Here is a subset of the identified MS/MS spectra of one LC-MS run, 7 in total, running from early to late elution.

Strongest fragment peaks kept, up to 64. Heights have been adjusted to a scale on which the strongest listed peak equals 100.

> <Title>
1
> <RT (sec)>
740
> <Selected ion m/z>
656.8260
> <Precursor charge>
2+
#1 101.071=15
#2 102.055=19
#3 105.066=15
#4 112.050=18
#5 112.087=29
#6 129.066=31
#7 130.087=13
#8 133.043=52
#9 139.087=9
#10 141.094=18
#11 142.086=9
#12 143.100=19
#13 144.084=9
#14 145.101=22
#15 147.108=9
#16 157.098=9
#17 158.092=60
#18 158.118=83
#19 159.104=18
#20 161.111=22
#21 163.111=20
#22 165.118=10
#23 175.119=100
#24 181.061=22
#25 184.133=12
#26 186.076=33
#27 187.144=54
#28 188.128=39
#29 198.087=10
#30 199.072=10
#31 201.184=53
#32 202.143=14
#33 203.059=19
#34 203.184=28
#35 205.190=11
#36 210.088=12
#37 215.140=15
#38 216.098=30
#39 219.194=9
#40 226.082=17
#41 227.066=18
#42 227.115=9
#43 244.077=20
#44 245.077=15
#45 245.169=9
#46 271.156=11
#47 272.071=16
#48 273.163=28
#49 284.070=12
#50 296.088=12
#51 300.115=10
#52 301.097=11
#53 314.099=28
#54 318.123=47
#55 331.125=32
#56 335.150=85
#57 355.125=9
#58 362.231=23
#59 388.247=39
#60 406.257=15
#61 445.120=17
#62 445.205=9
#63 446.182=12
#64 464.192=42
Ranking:
1. [+304.2054]-TLSQDEC[+57.0215]R (confidence 0.99)
Precursor error: -1.6 ppm
Precursor neutral mass: 1311.637 Da
Fragment annotation: 101.07 Imm-Q, 102.06 Imm-E, 112.09 Imm-R-NH3, 133.04 Imm-C(cam), 158.09 y1-NH3, 175.12 y1, 318.12 y2-NH3, 331.13 int. SQD, 335.15 y2, 406.26 b1, 445.21 y7-H2O^2+, 446.18 y3-H2O, 464.19 y3

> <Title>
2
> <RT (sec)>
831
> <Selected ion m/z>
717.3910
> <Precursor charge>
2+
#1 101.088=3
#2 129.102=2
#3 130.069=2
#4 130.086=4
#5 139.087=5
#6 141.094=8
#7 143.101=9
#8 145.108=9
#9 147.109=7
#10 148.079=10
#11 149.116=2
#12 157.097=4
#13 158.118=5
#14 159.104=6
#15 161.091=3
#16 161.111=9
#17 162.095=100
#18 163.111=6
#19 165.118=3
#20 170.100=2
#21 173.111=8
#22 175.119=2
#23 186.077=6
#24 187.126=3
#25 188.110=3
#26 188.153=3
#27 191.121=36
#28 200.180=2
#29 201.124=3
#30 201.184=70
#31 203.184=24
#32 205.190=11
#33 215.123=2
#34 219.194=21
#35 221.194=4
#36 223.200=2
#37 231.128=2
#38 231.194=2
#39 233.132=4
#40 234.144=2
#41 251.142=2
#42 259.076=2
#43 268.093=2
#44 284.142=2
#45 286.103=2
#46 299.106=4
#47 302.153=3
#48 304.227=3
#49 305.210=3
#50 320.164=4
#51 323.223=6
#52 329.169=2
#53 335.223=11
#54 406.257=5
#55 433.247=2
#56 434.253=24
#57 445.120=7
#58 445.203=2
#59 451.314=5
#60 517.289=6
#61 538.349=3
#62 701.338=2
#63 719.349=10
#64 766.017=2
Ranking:
1. [+304.2054]-EM[+15.9949]SDLSK[+304.2054] (confidence 0.90)
Precursor error: -1.3 ppm
Precursor neutral mass: 1432.767 Da
Fragment annotation: 305.21 cleaved tag, 406.26 a1, 434.25 b1, 451.31 y1, 517.29 b2-CH4SO, 538.35 y2, 719.35 b4-CH4SO

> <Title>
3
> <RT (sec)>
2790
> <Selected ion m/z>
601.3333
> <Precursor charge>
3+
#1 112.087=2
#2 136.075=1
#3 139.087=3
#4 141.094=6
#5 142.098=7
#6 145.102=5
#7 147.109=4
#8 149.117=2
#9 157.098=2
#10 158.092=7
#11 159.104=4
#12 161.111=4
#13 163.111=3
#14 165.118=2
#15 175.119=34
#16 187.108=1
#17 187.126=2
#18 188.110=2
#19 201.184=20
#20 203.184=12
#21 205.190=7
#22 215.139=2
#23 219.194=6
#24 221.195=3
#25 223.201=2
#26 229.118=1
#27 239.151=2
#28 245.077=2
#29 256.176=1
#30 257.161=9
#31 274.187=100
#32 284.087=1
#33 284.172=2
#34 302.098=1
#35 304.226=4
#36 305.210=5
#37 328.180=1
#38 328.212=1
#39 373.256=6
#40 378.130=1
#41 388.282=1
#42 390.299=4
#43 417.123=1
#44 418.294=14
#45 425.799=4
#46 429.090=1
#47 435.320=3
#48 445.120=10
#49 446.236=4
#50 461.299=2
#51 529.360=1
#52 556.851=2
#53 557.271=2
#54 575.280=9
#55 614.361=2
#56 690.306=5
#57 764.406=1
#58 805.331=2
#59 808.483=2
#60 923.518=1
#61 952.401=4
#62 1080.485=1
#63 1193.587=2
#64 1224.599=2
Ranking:
1. [+304.2054]-LK[+304.2054]FDDEGDVR (confidence 0.99)
Precursor error: -2.8 ppm
Precursor neutral mass: 1800.978 Da
Fragment annotation: 112.09 Imm-R-NH3, 158.09 y1-NH3, 175.12 y1, 245.08 int. DE, 256.18 y2-H2O, 257.16 y2-NH3, 274.19 y2, 284.09 int. DEG-H2O, 302.10 int. DEG, 305.21 cleaved tag, 378.13 int. FDD, 390.30 a1, 417.12 int. DDEG, 418.29 b1, 425.80 b2^2+, 446.24 y4, 556.85 b4^2+, 557.27 y5-H2O, 575.28 y5, 614.36 b5^2+, 690.31 y6, 805.33 y7, 952.40 y8

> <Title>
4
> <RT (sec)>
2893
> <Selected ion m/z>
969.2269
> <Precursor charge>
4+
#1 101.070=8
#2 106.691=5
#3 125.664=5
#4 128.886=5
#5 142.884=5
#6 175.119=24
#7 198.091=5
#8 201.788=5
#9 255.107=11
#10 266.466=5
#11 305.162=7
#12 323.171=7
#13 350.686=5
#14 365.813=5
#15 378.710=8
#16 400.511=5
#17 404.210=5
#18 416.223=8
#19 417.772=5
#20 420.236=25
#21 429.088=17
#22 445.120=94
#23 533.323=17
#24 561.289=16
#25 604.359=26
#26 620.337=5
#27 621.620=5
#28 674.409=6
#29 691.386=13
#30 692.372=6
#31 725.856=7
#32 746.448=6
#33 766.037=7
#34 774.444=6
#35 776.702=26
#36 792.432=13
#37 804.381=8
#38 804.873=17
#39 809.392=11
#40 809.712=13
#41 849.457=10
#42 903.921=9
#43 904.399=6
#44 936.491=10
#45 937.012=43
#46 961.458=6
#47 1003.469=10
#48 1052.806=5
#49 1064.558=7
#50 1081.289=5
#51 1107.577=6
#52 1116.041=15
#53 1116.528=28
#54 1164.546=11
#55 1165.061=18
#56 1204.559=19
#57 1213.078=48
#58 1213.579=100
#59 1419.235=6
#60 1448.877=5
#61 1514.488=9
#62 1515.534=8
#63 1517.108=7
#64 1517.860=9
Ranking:
1. [+304.2054]-DLASTGSQGSQLPPPQAQAQPSGTGGSVSGPDRYDR (confidence 0.90)
Precursor error: -1.2 ppm
Precursor neutral mass: 3872.878 Da
Fragment annotation: 101.07 Imm-Q, 175.12 y1, 305.16 y4^2+, 323.17 int. PPQ, 420.24 b1, 533.32 b2, 604.36 b3, 691.39 b4, 776.70 y23^3+, 792.43 b5, 804.38 y16^2+, 849.46 b6, 903.92 y18^2+, 936.49 b7, 1003.47 y20^2+, 1064.56 b8, 1116.04 y22^2+, 1116.53 y22^2+ isotope, 1164.55 y23^2+, 1165.06 y23^2+ isotope, 1204.56 y24-NH3^2+, 1213.08 y24^2+, 1213.58 y24^2+ isotope

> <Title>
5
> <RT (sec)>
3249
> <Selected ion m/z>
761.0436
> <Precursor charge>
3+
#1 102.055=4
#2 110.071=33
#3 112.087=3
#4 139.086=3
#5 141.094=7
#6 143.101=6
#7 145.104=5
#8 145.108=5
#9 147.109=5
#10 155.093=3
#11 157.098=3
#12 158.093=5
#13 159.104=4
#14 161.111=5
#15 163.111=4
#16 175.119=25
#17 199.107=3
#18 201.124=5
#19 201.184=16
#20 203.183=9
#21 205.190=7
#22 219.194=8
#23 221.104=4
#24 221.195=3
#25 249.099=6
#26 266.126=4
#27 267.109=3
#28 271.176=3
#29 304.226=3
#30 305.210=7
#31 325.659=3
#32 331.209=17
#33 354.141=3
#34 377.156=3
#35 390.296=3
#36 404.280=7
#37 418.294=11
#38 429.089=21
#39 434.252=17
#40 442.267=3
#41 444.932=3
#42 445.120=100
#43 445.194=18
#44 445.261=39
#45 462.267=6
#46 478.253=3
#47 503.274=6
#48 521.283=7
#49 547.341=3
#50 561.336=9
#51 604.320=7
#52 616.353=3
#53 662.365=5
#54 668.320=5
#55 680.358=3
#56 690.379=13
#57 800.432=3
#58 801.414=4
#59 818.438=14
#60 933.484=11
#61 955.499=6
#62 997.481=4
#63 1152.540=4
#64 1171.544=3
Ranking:
1. [+304.2054]-ESM[+15.9949]LTDLSEHQEVSSIR (confidence 0.99)
Precursor error: -5.3 ppm
Precursor neutral mass: 2280.109 Da
Fragment annotation: 102.06 Imm-E, 110.07 Imm-H, 112.09 Imm-R-NH3, 158.09 y1-NH3, 175.12 y1, 271.18 y2-NH3, 305.21 cleaved tag, 354.14 int. SEH, 434.25 b1, 445.19 int. DLSE, 462.27 y4, 478.25 y8^2+, 503.27 b2-H2O, 521.28 b2, 561.34 y5, 604.32 b3-CH4SO, 668.32 b3, 690.38 y6, 800.43 y7-H2O, 801.41 y7-NH3, 818.44 y7, 933.48 b6-CH4SO, 955.50 y8, 997.48 b6

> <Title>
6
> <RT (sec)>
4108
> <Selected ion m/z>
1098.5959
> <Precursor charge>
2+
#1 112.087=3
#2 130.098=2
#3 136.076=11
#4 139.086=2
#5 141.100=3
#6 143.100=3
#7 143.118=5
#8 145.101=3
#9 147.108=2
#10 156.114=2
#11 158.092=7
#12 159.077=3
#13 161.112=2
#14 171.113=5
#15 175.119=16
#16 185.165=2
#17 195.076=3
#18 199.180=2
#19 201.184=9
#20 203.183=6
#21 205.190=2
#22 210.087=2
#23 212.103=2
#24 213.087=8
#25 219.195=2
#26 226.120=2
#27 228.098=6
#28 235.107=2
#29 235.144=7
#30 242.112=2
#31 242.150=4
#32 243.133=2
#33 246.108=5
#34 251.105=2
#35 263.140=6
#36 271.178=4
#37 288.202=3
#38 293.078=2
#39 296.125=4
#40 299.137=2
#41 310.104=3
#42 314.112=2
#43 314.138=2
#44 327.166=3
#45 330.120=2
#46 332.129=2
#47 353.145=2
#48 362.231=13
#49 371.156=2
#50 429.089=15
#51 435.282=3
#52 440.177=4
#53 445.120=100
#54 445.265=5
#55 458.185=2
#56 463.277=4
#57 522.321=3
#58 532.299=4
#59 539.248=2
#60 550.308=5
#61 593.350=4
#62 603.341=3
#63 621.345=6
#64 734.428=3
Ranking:
1. [+304.2054]-GTSALLENPDTGSVYVLR (confidence 0.90)
Precursor error: +1.4 ppm
Precursor neutral mass: 2195.177 Da
Fragment annotation: 112.09 Imm-R-NH3, 136.08 Imm-Y, 158.09 y1-NH3, 175.12 y1, 228.10 int. TGS-H2O, 246.11 int. TGS, 288.20 y2, 362.23 b1, 371.16 int. PDTG, 435.28 a2, 445.27 b2-H2O, 458.19 int. PDTGS, 463.28 b2, 532.30 b3-H2O, 550.31 b3, 593.35 a4, 621.35 b4, 734.43 b5

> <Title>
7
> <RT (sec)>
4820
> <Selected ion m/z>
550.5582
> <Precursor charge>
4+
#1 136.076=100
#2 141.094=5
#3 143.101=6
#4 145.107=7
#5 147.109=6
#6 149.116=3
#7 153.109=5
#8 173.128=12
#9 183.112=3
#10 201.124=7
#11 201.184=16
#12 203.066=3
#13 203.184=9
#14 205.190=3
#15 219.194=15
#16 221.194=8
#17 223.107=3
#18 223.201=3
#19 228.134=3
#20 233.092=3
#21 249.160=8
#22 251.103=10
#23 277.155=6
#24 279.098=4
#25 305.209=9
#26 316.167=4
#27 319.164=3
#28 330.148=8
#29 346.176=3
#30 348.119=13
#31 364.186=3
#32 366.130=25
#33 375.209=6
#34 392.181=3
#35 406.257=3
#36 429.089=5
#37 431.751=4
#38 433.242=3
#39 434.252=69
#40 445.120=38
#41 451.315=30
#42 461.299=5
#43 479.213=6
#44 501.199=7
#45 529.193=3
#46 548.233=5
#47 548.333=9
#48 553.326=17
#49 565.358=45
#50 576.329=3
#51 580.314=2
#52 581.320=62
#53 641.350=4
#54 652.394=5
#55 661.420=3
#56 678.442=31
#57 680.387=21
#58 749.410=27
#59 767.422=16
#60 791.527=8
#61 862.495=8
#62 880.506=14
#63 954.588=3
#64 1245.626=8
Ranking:
1. [+304.2054]-EFVSLYSDYILNK[+304.2054] (confidence 0.99)
Precursor error: -2.2 ppm
Precursor neutral mass: 2198.204 Da
Fragment annotation: 136.08 Imm-Y, 173.13 int. SL-CO, 183.11 int. SL-H2O, 201.12 int. SL, 203.07 int. SD, 223.11 int. YS-CO, 228.13 int. LN, 233.09 int. YS-H2O, 249.16 int. LY-CO, 251.10 int. YS, 277.16 int. LY, 279.10 int. DY, 305.21 cleaved tag, 346.18 int. SLY-H2O, 348.12 int. YSD-H2O, 364.19 int. SLY, 366.13 int. YSD, 392.18 int. DYI, 406.26 a1, 434.25 b1, 451.32 y1, 479.21 int. LYSD, 529.19 int. YSDY, 548.33 y2-NH3, 553.33 a2, 565.36 y2, 581.32 b2, 652.39 a3, 661.42 y3-NH3, 678.44 y3, 680.39 b3, 749.41 b4-H2O, 767.42 b4, 791.53 y4, 862.50 b5-H2O, 880.51 b5, 954.59 y5, 1245.63 b8

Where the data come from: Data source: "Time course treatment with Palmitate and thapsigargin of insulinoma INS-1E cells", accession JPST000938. The sample originates from Rattus rattus. Digestion: trypsin. Note that the data were acquired on LTQ Orbitrap Velos with HCD fragmentation.